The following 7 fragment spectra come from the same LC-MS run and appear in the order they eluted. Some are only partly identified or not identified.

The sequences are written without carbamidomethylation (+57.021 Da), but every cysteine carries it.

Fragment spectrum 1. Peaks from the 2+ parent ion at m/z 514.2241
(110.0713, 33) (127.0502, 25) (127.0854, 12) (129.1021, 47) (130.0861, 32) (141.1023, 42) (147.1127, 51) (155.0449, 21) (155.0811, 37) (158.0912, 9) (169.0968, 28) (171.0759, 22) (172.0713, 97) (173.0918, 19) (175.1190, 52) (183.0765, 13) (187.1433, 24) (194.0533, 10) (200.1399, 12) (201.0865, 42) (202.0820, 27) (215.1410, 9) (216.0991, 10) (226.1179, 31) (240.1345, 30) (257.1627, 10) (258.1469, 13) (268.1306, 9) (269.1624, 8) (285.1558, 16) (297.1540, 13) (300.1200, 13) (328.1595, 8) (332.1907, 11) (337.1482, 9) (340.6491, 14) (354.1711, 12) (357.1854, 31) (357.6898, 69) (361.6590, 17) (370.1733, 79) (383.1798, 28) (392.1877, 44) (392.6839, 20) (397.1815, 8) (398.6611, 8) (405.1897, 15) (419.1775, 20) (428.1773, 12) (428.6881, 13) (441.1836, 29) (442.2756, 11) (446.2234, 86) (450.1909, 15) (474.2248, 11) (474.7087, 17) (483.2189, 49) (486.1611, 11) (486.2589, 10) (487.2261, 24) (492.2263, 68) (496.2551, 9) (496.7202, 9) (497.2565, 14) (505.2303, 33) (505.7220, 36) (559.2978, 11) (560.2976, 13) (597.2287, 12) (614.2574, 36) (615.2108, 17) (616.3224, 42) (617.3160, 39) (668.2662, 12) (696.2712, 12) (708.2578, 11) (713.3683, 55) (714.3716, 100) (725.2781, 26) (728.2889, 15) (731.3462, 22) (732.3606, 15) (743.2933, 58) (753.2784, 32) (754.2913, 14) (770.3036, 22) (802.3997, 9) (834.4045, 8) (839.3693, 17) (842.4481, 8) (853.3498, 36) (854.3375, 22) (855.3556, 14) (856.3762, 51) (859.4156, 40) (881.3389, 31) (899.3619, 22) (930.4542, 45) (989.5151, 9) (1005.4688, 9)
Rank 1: GNLEMEGQK, carrying a sodium ion in place of a proton (+21.982 Da) at an undetermined site
Assignment confidence: 90%
Source protein: Alpha-2-macroglobulin like 1 (A2ML1, F1MB32)
Position in protein: 498-506
Fragment assignments: 172.0713 = b2 | 743.2933 = y6 | 147.1127 = y1 | 856.3762 = y7 | 483.2189 = y4 | 129.1021 = y1-H2O | 505.7220 = parent-NH3 2+ | 614.2574 = y5 | 853.3498 = a8 | 505.2303 = parent-H2O 2+ | 753.2784 = b7 | 130.0861 = y1-NH3 | 881.3389 = b8 | 725.2781 = y6-H2O | 155.0449 = b2-NH3 | 839.3693 = y7-NH3 | 285.1558 = b3 | 428.6881 = y7 2+ | 258.1469 = y2-NH3 | 696.2712 = b6 | 597.2287 = y5-NH3 | 668.2662 = a6 | 332.1907 = y3 | 257.1627 = a3 | 268.1306 = b3-NH3

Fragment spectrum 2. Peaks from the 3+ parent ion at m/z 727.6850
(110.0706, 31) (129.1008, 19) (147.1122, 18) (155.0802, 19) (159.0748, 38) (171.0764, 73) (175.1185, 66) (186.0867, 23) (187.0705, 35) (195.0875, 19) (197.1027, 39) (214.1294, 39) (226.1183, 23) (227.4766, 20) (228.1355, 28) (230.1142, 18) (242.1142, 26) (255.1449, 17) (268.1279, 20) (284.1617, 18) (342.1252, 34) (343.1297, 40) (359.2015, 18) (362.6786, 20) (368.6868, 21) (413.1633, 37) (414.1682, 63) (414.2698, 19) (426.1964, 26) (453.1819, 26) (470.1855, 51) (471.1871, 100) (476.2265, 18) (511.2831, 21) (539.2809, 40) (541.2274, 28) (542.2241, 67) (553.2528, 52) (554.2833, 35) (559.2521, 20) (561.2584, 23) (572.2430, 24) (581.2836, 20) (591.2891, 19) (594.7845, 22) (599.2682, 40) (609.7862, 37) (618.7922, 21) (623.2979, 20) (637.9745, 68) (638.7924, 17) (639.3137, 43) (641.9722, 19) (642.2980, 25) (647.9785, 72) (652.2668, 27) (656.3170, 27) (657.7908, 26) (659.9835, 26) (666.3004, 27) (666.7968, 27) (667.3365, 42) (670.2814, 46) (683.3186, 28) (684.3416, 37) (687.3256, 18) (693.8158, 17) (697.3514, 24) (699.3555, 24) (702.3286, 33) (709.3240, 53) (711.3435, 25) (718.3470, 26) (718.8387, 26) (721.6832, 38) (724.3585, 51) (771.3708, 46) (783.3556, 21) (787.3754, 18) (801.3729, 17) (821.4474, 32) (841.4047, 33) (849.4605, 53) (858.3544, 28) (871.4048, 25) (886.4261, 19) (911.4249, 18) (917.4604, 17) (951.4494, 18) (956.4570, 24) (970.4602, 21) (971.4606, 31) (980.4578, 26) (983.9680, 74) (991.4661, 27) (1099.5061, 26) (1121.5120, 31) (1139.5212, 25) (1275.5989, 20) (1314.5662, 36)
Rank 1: GRPQAEPIPEAEETCRPSR as its M+1 isotope
Assignment confidence: 85%
Other contenders: something else, probability 15%
Modified residues: only the fixed ones
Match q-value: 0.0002
Source protein: EPS8 like 1 (EPS8L1, A0ABI0P7P4)
Position in protein: 272-290
Order not fixed by the main ion series: G1-R2, P3-Q4, A5-E6, P9-E10, A11-R16, P17-S18
Fragment assignments: 983.9680 = y17 2+ | 175.1185 = y1 | 849.4605 = b8 | 553.2528 = y9 2+ | 771.3708 = y13 2+ | 639.3137 = b6 | 197.1027 = b2-NH3 | 214.1294 = b2 | 721.6832 = parent-NH3 3+ | 1314.5662 = y11-NH3 | 666.7968 = y11 2+ isotope | 666.3004 = y11 2+ | 718.3470 = b7-H2O | 426.1964 = int. PQAE | 657.7908 = y11-NH3 2+ | 871.4048 = y15 2+ | 368.6868 = b7 2+ | 911.4249 = b16 2+ | 359.2015 = y3 | 951.4494 = b17-NH3 2+

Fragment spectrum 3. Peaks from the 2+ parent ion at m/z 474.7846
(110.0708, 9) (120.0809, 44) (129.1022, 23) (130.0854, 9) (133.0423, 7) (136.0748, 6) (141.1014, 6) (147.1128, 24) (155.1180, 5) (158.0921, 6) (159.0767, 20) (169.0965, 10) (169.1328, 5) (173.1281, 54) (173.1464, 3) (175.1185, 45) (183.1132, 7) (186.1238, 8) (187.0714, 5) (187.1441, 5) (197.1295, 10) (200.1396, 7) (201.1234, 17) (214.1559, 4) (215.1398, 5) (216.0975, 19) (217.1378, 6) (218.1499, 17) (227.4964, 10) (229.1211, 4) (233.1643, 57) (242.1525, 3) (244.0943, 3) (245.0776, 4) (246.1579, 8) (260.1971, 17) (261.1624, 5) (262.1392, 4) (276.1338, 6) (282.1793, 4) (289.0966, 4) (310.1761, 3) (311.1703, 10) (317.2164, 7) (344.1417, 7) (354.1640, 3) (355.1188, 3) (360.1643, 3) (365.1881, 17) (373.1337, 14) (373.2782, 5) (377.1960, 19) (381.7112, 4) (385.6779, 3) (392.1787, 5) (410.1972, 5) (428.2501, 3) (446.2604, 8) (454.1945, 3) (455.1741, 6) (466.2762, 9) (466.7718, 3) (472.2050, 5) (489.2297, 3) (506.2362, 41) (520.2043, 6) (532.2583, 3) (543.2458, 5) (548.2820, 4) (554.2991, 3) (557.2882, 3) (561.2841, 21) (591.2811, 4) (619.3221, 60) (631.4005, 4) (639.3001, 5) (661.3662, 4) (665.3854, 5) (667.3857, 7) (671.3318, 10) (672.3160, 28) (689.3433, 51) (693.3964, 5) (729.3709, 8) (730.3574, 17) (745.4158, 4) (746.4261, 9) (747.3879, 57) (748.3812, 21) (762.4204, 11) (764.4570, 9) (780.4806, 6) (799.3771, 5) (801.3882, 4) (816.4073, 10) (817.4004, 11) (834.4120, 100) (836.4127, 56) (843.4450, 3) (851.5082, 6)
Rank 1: PAIIEHLR
Assignment confidence: 65%
Other contenders: something else, probability 35%
Fragment assignments: 175.1185 = y1 | 169.0965 = b2 | 110.0708 = Imm-H | 466.2762 = parent-NH3 2+ | 667.3857 = y5 | 141.1014 = a2 | 851.5082 = y7 | 158.0921 = y1-NH3 | 661.3662 = b6 | 282.1793 = b3 | 554.2991 = y4

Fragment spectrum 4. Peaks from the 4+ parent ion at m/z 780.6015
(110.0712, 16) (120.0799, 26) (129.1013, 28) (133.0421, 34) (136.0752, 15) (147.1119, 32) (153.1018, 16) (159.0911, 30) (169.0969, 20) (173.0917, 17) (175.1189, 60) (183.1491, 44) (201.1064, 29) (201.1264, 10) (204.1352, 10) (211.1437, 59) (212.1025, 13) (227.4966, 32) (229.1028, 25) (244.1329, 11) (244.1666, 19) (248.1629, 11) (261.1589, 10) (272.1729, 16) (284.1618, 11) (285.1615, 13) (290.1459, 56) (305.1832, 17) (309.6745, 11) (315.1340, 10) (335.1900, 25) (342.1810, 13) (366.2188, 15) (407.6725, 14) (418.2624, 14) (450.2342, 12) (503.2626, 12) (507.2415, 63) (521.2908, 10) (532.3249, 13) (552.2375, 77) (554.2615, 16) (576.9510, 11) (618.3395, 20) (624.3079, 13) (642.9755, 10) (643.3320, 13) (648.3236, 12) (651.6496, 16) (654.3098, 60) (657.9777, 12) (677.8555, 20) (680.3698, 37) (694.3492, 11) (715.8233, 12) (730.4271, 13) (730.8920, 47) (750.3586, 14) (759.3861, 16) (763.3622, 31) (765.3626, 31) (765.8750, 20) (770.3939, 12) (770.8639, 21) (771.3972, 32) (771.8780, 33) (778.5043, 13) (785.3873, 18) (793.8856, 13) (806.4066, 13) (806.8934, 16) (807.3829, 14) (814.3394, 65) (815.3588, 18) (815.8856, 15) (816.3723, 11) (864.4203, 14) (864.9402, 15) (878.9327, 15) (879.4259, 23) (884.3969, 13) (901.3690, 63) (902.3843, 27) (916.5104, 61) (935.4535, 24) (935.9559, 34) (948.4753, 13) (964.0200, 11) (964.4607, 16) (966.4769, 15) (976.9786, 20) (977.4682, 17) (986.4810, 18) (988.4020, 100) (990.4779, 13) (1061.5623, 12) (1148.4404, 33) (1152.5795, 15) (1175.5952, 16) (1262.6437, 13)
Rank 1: LPMPNLKDELHHSGWNTCSSCFGDSTK as its M+1 isotope
Assignment confidence: 45%
Other contenders: LPMPN(+0.98)LKDELHHSGWNTCSSCFGDSTK, probability 40%; something else, probability 15%
A deamidated peptide is hard to tell from a heavier isotope of the unmodified one.
Source protein: Methanethiol oxidase (SELENBP1, Q2KJ32)
Position in protein: 63-89
Fragment assignments, taking the likeliest candidate: 988.4020 = y9 | 814.3394 = y7 | 507.2415 = y5 | 901.3690 = y8 | 654.3098 = y6 | 211.1437 = b2 | 183.1491 = a2 | 133.0421 = Imm-C(cam) | 935.9559 = b16 2+ isotope | 1148.4404 = y10 | 147.1119 = y1 | 159.0911 = Imm-W | 129.1013 = y1-H2O | 120.0799 = Imm-F | 335.1900 = y3 | 935.4535 = b16 2+ | 976.9786 = b17-H2O 2+ | 785.3873 = b14 2+ | 977.4682 = b17-NH3 2+ | 110.0712 = Imm-H | 407.6725 = y7 2+ | 342.1810 = b3 | 248.1629 = y2

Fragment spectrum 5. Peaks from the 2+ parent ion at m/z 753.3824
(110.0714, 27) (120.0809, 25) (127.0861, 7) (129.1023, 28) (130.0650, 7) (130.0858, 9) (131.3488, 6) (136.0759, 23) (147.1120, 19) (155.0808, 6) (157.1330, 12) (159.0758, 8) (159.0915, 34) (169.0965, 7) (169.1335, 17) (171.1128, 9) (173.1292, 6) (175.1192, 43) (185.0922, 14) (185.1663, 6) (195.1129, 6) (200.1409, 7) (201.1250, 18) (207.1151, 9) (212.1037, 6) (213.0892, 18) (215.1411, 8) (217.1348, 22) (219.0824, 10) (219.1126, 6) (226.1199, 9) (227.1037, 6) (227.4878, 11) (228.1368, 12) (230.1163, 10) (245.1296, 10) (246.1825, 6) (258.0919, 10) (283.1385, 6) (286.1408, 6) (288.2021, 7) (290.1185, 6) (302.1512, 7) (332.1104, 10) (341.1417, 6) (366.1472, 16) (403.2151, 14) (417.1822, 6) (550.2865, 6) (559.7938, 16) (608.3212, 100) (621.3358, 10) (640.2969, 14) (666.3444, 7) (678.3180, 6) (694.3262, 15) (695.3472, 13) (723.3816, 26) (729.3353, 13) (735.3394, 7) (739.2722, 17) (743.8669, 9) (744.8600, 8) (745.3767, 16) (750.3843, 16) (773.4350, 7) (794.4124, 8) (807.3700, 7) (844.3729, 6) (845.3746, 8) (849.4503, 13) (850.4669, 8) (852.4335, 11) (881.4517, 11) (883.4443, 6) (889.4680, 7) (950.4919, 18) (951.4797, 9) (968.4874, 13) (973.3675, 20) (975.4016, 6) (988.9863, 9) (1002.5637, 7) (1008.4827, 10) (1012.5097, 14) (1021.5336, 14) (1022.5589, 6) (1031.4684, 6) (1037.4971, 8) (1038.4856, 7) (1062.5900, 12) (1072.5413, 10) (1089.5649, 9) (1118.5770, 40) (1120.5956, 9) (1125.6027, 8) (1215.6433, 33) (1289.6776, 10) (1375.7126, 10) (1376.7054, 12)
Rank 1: SAMPPATVEAFVER as its M+1 isotope
Assignment confidence: 99%
Modified residues: none
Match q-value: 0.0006
Source protein: Calcium-activated chloride channel regulator 2 (CLCA2, A0A3Q1LZW2)
Position in protein: 679-692
Order not fixed by the main ion series: S1-A2, A10-E13
Fragment assignments: 608.3212 = y11 2+ | 175.1192 = y1 | 1118.5770 = y10 | 1215.6433 = y11 | 120.0809 = Imm-F | 950.4919 = y8 | 750.3843 = y6 | 559.7938 = y10 2+ | 1021.5336 = y9 | 849.4503 = y7 | 621.3358 = y5 | 743.8669 = parent-H2O 2+ | 159.0758 = b2 | 290.1185 = b3

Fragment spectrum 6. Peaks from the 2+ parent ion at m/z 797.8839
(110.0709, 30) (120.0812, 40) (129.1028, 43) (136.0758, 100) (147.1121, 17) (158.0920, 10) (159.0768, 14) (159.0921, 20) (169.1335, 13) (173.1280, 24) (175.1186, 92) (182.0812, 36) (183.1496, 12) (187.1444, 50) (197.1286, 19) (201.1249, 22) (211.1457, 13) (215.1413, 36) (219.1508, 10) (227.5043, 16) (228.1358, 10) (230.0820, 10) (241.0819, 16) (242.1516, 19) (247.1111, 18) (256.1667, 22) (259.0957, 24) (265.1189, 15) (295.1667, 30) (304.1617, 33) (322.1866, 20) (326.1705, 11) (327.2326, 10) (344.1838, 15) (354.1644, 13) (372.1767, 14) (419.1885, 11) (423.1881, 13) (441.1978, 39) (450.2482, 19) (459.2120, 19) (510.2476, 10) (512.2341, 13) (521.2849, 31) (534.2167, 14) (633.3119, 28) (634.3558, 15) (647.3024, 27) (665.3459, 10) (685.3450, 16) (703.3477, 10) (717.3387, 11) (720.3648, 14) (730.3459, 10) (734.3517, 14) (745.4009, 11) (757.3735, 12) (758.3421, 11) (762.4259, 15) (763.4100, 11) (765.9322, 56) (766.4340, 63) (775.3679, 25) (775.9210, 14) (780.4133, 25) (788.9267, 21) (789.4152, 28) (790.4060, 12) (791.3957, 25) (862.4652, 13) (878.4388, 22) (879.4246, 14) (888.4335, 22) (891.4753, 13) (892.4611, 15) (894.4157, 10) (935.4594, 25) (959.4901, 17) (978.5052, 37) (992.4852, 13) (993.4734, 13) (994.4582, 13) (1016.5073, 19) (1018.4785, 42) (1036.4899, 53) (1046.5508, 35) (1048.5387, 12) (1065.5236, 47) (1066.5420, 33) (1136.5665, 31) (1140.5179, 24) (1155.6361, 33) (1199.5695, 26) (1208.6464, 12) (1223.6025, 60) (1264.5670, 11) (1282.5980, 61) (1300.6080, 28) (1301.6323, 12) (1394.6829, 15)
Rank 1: KLEFDSASGTYTLY
Assignment confidence: 99%
Modified residues: none
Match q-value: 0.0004
Source protein: Dolichyl-diphosphooligosaccharide--protein glycosyltransferase subunit 2 (RPN2, Q3SZI6)
Position in protein: 469-482
Order not fixed by the main ion series: K1-D5
Fragment assignments: 136.0758 = Imm-Y | 1282.5980 = b12-H2O | 1036.4899 = b10 | 1018.4785 = b10-H2O | 120.0812 = Imm-F | 182.0812 = y1 | 295.1667 = y2 | 1300.6080 = b12 | 633.3119 = b5 | 1199.5695 = b11 | 791.3957 = b7 | 935.4594 = b9 | 878.4388 = b8 | 720.3648 = b6 | 423.1881 = int. GTYT | 717.3387 = y6 | 510.2476 = b10-NH3 2+

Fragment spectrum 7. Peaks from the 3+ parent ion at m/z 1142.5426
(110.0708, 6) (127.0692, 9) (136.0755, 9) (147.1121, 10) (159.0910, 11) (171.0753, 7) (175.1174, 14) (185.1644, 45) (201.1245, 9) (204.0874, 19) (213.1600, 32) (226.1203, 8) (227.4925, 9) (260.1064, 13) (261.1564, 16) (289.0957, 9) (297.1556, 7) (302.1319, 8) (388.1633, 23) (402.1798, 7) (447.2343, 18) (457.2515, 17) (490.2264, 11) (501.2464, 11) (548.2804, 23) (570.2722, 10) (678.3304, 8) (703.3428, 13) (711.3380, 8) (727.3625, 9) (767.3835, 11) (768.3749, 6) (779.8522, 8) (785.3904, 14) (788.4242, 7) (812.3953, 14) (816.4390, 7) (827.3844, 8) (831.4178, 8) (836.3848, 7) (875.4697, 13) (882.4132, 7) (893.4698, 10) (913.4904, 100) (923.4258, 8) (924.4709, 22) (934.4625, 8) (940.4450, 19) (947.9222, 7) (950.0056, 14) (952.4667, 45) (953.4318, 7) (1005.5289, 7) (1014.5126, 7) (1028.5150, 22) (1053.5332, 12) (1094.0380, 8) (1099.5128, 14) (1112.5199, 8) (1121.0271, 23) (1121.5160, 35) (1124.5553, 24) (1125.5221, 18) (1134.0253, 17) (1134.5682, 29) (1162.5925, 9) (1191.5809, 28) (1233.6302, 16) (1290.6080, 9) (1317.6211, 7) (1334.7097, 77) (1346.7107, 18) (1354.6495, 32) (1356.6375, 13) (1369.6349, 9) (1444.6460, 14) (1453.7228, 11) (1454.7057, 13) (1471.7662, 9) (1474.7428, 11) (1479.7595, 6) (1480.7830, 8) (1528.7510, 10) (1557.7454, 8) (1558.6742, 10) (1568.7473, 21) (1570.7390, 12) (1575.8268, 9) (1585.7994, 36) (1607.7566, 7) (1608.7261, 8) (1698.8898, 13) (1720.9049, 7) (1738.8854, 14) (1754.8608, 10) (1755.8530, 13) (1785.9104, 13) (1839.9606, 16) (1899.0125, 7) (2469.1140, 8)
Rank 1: VITNFNSAHDTDQN(+0.98)LSVDVYYDPLGRPMDK
Assignment confidence: 30%
Other contenders: VITNFNSAHDTDQ(+0.98)NLSVDVYYDPLGRPMDK, probability 20%; VITN(+0.98)FNSAHDTDQNLSVDVYYDPLGRPMDK, probability 15%; VITNFN(+0.98)SAHDTDQNLSVDVYYDPLGRPMDK, probability 15%; something else, probability 20%
Same sequence; the site is what is uncertain.
Source protein: Protein-glutamine gamma-glutamyltransferase E (TGM3, A6QP57)
Position in protein: 292-321
Fragment assignments, taking the likeliest candidate: 913.4904 = y8 | 185.1644 = a2 | 1354.6495 = y11 | 213.1600 = b2 | 1191.5809 = y10 | 1028.5150 = y9 | 1568.7473 = y13 | 457.2515 = y8 2+ | 1099.5128 = b10 | 1755.8530 = y15 isotope | 703.3428 = y6 | 1453.7228 = y12 | 490.2264 = y4 | 1558.6742 = b14 | 147.1121 = y1 | 1754.8608 = y15 | 727.3625 = y12 2+ | 136.0755 = Imm-Y | 779.8522 = b14 2+ | 302.1319 = int. SVD | 934.4625 = y16 2+ | 827.3844 = b15-H2O 2+ | 816.4390 = y7 | 836.3848 = b15 2+ | 110.0708 = Imm-H

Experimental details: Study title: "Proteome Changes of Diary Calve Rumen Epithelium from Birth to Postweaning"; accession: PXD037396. The biological material was derived from Bos taurus. Experimental condition: strain: Holstein; material: rumen epithelium. Digestion: trypsin. Note that the data were acquired on Q Exactive HF with HCD fragmentation.